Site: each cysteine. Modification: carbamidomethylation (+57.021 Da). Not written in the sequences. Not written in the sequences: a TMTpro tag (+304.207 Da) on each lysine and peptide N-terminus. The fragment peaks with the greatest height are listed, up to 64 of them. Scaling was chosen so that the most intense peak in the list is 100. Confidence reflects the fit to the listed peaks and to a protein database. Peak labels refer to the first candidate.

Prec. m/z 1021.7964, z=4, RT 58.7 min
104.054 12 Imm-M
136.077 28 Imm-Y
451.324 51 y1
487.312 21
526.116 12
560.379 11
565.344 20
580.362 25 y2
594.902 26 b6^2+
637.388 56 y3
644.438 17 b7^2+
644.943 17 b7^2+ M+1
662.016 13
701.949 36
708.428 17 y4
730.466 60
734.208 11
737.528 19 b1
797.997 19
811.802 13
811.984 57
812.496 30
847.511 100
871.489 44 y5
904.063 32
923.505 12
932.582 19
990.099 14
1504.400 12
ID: KPVIAAVNGYALGGGCELAMMCDIIYAGEK (strong, 90%)
Formula: C162[13C]21H298N38[15N]6O51S4
Calculated mass: 4083.1487 Da
Precursor mass error: +1.9 ppm
Cleavages seen: 8 of 29
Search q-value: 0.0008
Protein match: Enoyl-CoA hydratase, mitochondrial (Echs1, Q8BH95)

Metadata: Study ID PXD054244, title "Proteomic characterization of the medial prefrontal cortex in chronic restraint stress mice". The sample is from Mus musculus. Cleaved with trypsin. The instrument in this experiment was Orbitrap Fusion Lumos.